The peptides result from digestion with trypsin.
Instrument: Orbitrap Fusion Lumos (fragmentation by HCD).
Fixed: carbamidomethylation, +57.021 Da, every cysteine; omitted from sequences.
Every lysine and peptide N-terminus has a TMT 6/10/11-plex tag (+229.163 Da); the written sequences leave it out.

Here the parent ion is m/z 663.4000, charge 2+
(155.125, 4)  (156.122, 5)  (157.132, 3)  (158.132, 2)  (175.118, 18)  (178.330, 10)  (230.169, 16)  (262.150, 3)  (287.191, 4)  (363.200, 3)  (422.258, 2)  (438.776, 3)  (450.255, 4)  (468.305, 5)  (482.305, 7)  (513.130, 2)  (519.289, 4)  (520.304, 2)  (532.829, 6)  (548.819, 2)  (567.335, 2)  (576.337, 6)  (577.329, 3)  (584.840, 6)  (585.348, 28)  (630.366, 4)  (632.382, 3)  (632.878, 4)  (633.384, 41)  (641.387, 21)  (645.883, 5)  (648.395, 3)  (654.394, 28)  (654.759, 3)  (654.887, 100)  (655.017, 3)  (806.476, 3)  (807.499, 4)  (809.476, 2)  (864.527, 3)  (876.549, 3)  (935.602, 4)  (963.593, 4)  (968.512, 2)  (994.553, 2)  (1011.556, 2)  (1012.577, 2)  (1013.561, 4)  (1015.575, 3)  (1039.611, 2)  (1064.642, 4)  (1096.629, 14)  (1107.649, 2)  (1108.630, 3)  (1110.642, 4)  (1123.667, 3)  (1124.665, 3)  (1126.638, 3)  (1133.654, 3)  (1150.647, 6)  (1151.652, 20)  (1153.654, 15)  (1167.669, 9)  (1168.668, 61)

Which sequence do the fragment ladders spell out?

From precursor m/z 663.4000 and charge 2+, the neutral mass comes to 1324.785 Da.

Start at 19.018 (water plus a proton) and follow the y series from the C-terminus:
y1 175.118: +156.100 = R
y2 262.150: +87.032 = S
y3 363.200: +101.050 = T
y(n) 519.289: +156.089 = possibly R, or G + V (order not shown)
y(n) 876.549: +357.260 = K(+229.16)
y(n) 1039.611: +163.062 = Y
Gap from the last y ion to MH+: 286.18 = G with the terminal +229.16

b-ion ladder, read starting at the N-terminus, from a single proton (1.007):
b1 287.191: +286.184 = G with the terminal +229.16
b2 450.255: +163.064 = Y
b3 807.499: +357.244 = K(+229.16)
b4 864.527: +57.028 = G
b5 963.593: +99.066 = V
b6 1064.642: +101.049 = T
Gap between the last b ion and the whole peptide (MH+, less water): 243.14 = possibly R + S (order not shown)

We match the spectrum to GYKGVTSR, calculated mass 1324.787 Da.

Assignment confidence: 99%
Fragment annotation:
175.118 y1
230.169 cleaved tag
262.150 y2
287.191 b1
363.200 y3
422.258 a2
438.776 y6++
450.255 b2
482.305 b5++
519.289 y5
520.304 y7++
532.829 b6++
567.335 b7-H2O++
576.337 b7++
654.394 precursor-H2O++
654.887 precursor-NH3++
807.499 b3
864.527 b4
876.549 y6
935.602 a5
963.593 b5
1039.611 y7
1064.642 b6
1133.654 b7-H2O